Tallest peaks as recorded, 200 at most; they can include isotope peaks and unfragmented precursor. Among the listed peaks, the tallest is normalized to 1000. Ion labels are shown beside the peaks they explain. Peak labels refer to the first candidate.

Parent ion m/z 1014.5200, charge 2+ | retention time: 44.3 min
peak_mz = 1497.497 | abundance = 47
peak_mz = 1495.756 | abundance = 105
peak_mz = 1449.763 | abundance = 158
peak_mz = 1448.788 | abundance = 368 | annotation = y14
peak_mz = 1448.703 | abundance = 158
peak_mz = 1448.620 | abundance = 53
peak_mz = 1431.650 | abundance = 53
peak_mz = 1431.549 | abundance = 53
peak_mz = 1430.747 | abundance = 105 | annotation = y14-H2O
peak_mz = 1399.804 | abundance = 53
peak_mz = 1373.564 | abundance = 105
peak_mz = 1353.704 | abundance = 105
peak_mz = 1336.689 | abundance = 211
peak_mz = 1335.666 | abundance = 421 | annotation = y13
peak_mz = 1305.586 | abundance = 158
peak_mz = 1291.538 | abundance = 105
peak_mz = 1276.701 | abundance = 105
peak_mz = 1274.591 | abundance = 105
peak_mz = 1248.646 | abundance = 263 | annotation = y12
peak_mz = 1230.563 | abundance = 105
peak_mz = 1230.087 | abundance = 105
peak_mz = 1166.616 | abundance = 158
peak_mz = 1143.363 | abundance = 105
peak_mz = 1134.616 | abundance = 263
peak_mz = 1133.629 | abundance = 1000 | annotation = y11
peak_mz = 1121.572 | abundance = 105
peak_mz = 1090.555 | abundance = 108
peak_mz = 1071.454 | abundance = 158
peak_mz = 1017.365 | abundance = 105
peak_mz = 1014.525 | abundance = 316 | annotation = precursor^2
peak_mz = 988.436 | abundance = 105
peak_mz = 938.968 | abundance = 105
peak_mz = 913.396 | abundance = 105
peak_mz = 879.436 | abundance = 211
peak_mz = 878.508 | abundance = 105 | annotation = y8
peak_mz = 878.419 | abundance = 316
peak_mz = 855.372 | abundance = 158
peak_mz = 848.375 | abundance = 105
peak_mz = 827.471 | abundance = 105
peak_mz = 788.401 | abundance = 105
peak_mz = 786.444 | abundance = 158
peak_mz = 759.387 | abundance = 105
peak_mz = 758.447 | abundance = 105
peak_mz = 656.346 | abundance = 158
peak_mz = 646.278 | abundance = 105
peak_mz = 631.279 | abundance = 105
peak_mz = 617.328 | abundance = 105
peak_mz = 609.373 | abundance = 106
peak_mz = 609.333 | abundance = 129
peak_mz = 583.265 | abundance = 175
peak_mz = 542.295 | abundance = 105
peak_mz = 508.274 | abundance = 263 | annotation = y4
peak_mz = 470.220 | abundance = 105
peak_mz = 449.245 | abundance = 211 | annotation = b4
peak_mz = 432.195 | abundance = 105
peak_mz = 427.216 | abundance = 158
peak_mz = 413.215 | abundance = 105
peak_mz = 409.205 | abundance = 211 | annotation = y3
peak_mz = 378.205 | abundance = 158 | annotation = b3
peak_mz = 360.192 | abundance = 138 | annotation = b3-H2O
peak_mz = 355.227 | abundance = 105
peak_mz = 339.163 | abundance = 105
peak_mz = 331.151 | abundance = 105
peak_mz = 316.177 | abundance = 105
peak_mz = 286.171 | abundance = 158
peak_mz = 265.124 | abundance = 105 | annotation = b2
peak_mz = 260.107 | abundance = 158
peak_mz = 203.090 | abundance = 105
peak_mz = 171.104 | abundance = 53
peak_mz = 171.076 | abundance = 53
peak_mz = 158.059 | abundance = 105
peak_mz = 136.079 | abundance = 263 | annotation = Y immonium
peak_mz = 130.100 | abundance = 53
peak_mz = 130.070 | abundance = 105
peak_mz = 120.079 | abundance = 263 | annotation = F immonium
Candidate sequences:
1) YTIAMLSDPSAALSVVFDK (prob. 99%)
Modifications: none | Formula: C92H146N20O29S | Error: -1.5 ppm | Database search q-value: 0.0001 | Residues the ladder does not order: Y1-T2, P9-A11, A12-V15, F17-K19

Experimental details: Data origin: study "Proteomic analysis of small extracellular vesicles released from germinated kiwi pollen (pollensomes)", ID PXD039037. Species: Actinidia chinensis. Extracellular vesicles (pollensomes) were isolated from the medium of kiwi pollen germinated in vitro and profiled by proteomics. The aim was to characterise the vesicle proteome and its markers such as ALIX homolog. Recorded for this sample: material: extracellular vesicles from pollen; treatment: germinated pollen; medium: germination medium (10% sucrose, boric acid, calcium nitrate). Digestion enzyme: trypsin. Mass spectrometer used: TripleTOF 6600.